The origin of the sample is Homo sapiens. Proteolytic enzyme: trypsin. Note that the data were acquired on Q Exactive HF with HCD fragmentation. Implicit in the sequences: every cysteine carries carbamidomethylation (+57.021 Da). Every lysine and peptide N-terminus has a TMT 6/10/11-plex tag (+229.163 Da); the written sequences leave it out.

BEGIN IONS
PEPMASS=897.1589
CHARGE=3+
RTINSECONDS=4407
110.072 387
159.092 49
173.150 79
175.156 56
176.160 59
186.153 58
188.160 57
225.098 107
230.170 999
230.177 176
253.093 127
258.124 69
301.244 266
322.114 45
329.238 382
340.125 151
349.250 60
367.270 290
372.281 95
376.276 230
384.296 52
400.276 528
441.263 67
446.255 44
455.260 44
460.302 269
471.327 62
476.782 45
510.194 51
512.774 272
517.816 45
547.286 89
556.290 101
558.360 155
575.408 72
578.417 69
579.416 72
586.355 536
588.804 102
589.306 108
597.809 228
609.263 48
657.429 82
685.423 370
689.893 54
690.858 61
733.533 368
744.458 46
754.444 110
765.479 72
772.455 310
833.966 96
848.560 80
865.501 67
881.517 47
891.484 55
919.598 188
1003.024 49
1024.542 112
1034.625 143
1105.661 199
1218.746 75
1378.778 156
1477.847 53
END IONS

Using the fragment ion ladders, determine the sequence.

Precursor neutral mass is 2688.455 Da (m/z 897.1589, charge state 3+).

The y ladder begins at 19.018 (water plus a proton) and is read from the C-terminus:
y1 376.276: +357.258 = K(+229.16)
y2 733.533: +357.257 = K(+229.16)
y3 848.560: +115.027 = D
y4 919.598: +71.038 = A
y5 1034.625: +115.027 = D
y6 1105.661: +71.036 = A
y7 1218.746: +113.085 = L/I
y8 1378.778: +160.032 = C(+57.02)
y9 1477.847: +99.069 = V
Going from the last y ion to the whole peptide (MH+): 1211.62 = a stretch of undetermined residues

b ladder as read from the N-terminus, with a proton (1.007) as the base:
b1 329.238: +328.231 = V with the terminal +229.16
b2 400.276: +71.038 = A
b3 586.355: +186.079 = W
b4 685.423: +99.068 = V
b5 772.455: +87.032 = S
b7 1024.542: +252.087 = a gap consistent with D + H

Across the two ladders, b 1024.542 to the complement of y 1477.847: 188.08 = a gap consistent with G + M, or S + T

What the steps support is VAWVS<252.087><188.08>VCLADADKK; they leave the rest open. I and L are not distinguished.

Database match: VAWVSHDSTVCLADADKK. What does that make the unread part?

The gap of 252.087 is HD, calculated 252.086.
The gap of 188.08 is ST, calculated 188.080.
Its calculated mass is 2688.451 Da, and the precursor gives 2688.455.

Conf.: firm
Peak labels:
230.170 → tag ion
586.355 → b(3)+
400.276 → b(2)+
110.072 → imm(H)
329.238 → b(1)+
685.423 → b(4)+
733.533 → y(2)+
772.455 → b(5)+
367.270 → y(2)++
512.774 → b(7)++
460.302 → y(4)++
301.244 → a(1)+
376.276 → y(1)+
597.809 → b(9)-H2O++
1105.661 → y(6)+
919.598 → y(4)+
1378.778 → y(8)+
558.360 → a(3)+
340.125 → int SHD
1034.625 → y(5)+
253.093 → int HD
1024.542 → b(7)+
754.444 → b(5)-H2O+
225.098 → int SH
556.290 → b(8)++
372.281 → a(2)+
547.286 → b(8)-H2O++
657.429 → a(4)+
848.560 → y(3)+
1218.746 → y(7)+
258.124 → int AW
891.484 → parent-NH3+++
689.893 → y(8)++
1477.847 → y(9)+
159.092 → imm(W)
1003.024 → y(14)++
744.458 → a(5)+
517.816 → y(5)++
322.114 → int SHD-H2O
446.255 → b(6)-H2O++
455.260 → b(6)++